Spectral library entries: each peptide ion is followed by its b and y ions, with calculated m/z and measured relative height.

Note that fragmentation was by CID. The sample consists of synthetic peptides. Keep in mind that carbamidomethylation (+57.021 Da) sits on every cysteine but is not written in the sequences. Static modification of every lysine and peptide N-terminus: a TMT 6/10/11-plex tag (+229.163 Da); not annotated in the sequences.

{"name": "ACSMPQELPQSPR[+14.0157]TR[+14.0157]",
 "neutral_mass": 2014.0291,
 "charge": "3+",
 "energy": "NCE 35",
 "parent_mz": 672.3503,
 "masses": [189.135, 230.653, 279.180, 290.182, 301.207, 322.696, 386.725, 435.251, 461.238, 491.793, 548.270, 556.315, 557.352, 620.344, 644.384, 679.310, 734.390, 772.442, 776.363, 777.906, 857.922, 863.434, 869.495, 904.422, 913.958, 982.579, 1033.464, 1111.622, 1146.548, 1371.660],
 "heights": [10, 70, 30, 30, 60, 40, 10, 450, 90, 680, 340, 60, 90, 40, 130, 1000, 90, 60, 30, 80, 230, 60, 480, 200, 110, 30, 650, 20, 290, 10],
 "ion": ["y1", "y3²⁺", "y4²⁺", "y2", "b1", "y5²⁺", "y6²⁺", "y7²⁺", "b2", "y8²⁺", "b3", "y9²⁺", "y4", "y10²⁺", "y5", "b4", "y12²⁺", "y6", "b5", "y13²⁺", "y14²⁺", "b13²⁺", "y7", "b6", "b14²⁺", "y8", "b7", "y9", "b8", "b10"]}

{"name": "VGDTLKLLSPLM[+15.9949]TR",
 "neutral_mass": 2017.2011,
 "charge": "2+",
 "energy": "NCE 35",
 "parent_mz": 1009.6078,
 "masses": [329.239, 386.260, 501.287, 536.286, 602.335, 633.339, 649.926, 652.402, 693.442, 708.944, 715.419, 720.371, 759.468, 798.510, 816.981, 833.455, 845.492, 872.028, 922.552, 946.539, 1072.677, 1185.761, 1298.845, 1303.797, 1385.877, 1416.881, 1482.930, 1517.929, 1596.014, 1632.956, 1689.977, 1743.049, 1844.097],
 "heights": [60, 30, 720, 20, 50, 180, 30, 30, 70, 30, 80, 290, 1000, 50, 30, 110, 100, 30, 70, 200, 240, 220, 430, 80, 340, 50, 10, 520, 40, 10, 140, 20, 40],
 "ion": ["b1", "b2", "b3", "y4", "b4", "y5", "b8²⁺", "y9²⁺", "b9²⁺", "y10²⁺", "b5", "y6", "y11²⁺", "b11²⁺", "y12²⁺", "y7", "y13²⁺", "b12²⁺", "b13²⁺", "y8", "b6", "b7", "b8", "y9", "b9", "y10", "b10", "y11", "b11", "y12", "y13", "b12", "b13"]}

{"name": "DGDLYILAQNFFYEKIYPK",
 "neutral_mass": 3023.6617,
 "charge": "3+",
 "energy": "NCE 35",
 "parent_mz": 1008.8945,
 "masses": [345.197, 375.242, 376.276, 402.219, 473.328, 517.246, 553.871, 618.392, 630.330, 636.392, 699.924, 749.476, 773.458, 793.393, 846.992, 904.013, 906.477, 968.043, 1019.561, 1060.103, 1090.598, 1106.734, 1116.645, 1138.604, 1195.146, 1198.177, 1218.657, 1235.776, 1254.719, 1276.677, 1312.232, 1325.204, 1332.700, 1340.743, 1398.840, 1479.768, 1545.908, 1626.837, 1692.977, 1789.900, 1807.019, 1918.943, 1935.078],
 "heights": [70, 10, 230, 30, 840, 640, 270, 140, 170, 430, 170, 160, 180, 490, 100, 190, 540, 190, 290, 340, 220, 150, 120, 640, 830, 210, 140, 140, 760, 1000, 30, 10, 100, 160, 260, 70, 80, 50, 30, 30, 20, 40, 10],
 "ion": ["b1", "y4²⁺", "y1", "b2", "y2", "b3", "y5²⁺", "y6²⁺", "b4", "y3", "y7²⁺", "y4", "y8²⁺", "b5", "y9²⁺", "y10²⁺", "b6", "y11²⁺", "b7", "y13²⁺", "b8", "y5", "y14²⁺", "b15²⁺", "b16²⁺", "y15²⁺", "b9", "y6", "y16²⁺", "b17²⁺", "y17²⁺", "b18²⁺", "b10", "y18²⁺", "y7", "b11", "y8", "b12", "y9", "b13", "y10", "b14", "y11"]}

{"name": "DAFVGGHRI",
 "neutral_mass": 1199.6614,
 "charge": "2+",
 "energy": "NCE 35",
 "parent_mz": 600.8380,
 "masses": [288.203, 345.197, 416.234, 425.262, 457.240, 482.283, 535.291, 539.305, 563.303, 638.373, 662.371, 719.393, 776.414, 785.442, 856.479, 913.473],
 "heights": [40, 620, 210, 60, 170, 60, 1000, 340, 450, 240, 290, 160, 370, 270, 710, 210],
 "ion": ["y2", "b1", "b2", "y3", "b7²⁺", "y4", "b8²⁺", "y5", "b3", "y6", "b4", "b5", "b6", "y7", "y8", "b7"]}